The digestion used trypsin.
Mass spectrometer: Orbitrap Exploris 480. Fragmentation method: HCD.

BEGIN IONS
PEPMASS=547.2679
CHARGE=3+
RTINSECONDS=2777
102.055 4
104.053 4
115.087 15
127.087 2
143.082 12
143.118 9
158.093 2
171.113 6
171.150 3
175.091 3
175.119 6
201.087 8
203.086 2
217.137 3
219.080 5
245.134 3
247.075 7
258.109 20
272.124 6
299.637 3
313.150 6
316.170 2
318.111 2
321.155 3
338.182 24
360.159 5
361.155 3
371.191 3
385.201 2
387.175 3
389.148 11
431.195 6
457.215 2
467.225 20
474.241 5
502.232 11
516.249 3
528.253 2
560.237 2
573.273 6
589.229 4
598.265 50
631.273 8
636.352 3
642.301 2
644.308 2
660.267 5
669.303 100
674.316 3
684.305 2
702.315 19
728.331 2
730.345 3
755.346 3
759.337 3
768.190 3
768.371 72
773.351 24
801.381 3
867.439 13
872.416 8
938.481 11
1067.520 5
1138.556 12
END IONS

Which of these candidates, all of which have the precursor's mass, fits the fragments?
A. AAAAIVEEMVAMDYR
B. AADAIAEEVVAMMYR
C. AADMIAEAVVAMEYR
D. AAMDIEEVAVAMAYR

C, peptide AADMIAEAVVAMEYR. Matches (b and y ions) = 3 for A, 5 for B, 19 for C and 7 for D.

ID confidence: confident
Fragment annotation: 102.055 [imm(E)], 104.053 [imm(M)], 115.087 [a(2)], 143.082 [b(2)], 143.118 [internal AV-CO], 158.093 [y(1)-NH3], 171.113 [internal AV], 175.091 [internal AM-CO], 175.119 [y(1)], 201.087 [internal AE], 203.086 [internal AM], 217.137 [internal MI-CO], 219.080 [internal DM-CO], 245.134 [internal MI], 247.075 [internal DM], 258.109 [b(3)], 272.124 [internal AEA], 299.637 [y(4)^2], 316.170 [internal MIA], 318.111 [internal ADM], 321.155 [y(2)-NH3], 338.182 [y(2)], 360.159 [internal DMI], 361.155 [a(4)], 371.191 [internal AEAV], 389.148 [b(4)], 431.195 [internal ADMI], 467.225 [y(3)], 474.241 [a(5)], 502.232 [b(5)], 573.273 [b(6)], 598.265 [y(4)], 669.303 [y(5)], 674.316 [a(7)], 684.305 [b(7)-H2O], 702.315 [b(7)], 755.346 [b(8)-H2O], 768.371 [y(6)], 773.351 [b(8)], 867.439 [y(7)], 872.416 [b(9)], 938.481 [y(8)], 1067.520 [y(9)], 1138.556 [y(10)]